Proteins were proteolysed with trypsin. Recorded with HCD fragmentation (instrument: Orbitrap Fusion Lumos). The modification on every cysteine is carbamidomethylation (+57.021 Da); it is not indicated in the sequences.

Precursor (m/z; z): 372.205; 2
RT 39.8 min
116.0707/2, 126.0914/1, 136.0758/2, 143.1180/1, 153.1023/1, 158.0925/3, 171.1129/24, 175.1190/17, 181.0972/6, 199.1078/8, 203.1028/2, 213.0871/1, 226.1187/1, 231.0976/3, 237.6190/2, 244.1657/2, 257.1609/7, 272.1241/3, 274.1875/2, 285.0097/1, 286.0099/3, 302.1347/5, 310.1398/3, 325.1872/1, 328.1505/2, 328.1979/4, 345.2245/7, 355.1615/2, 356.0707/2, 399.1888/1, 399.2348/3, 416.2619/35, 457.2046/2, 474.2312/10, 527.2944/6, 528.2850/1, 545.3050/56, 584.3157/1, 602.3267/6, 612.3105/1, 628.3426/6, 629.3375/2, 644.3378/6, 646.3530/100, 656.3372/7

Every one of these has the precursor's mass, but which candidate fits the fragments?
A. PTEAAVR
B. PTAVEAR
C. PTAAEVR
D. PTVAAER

A (PTEAAVR).

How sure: 99%
Peak labels:
  158.0925 y1-NH3
  171.1129 a2
  175.1190 y1
  181.0972 b2-H2O
  199.1078 b2
  203.1028 internal TE-CO
  213.0871 internal TE-H2O
  231.0976 internal TE
  257.1609 y2-NH3
  272.1241 internal EAA
  274.1875 y2
  302.1347 internal TEA
  310.1398 b3-H2O
  328.1505 b3
  328.1979 y3-NH3
  345.2245 y3
  399.1888 b4
  399.2348 y4-NH3
  416.2619 y4
  527.2944 y5-H2O
  545.3050 y5
  628.3426 y6-H2O
  646.3530 y6